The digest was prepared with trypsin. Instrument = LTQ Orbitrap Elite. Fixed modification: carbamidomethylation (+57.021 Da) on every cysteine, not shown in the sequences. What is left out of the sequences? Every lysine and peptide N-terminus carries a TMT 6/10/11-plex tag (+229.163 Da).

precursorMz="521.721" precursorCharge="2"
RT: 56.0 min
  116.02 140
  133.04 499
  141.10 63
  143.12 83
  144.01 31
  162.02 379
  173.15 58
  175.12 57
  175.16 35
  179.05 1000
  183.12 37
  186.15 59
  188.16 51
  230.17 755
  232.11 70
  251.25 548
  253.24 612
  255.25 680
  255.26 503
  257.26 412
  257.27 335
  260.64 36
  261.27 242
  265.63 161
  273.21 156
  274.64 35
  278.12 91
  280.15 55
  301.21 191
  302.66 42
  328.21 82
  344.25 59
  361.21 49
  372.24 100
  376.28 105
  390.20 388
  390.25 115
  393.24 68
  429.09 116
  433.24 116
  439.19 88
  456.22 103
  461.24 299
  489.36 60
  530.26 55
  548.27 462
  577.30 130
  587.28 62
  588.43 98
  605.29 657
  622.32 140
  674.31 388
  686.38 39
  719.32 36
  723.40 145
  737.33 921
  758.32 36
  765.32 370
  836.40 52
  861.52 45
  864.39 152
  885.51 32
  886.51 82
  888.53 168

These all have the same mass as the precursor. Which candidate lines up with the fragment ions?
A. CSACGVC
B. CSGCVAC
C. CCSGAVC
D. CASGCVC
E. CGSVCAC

D, sequence CASGCVC.

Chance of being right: 99%
Matched peaks:
m/z 179.05: y1
m/z 278.12: y2
m/z 390.20: b1
m/z 461.24: b2
m/z 548.27: b3
m/z 605.29: b4
m/z 765.32: b5
m/z 864.39: b6
m/z 530.26: b3-H2O
m/z 587.28: b4-H2O
m/z 433.24: a2
m/z 577.30: a4
m/z 737.33: a5
m/z 836.40: a6
m/z 133.04: imm(C(cam))
m/z 230.17: tag ion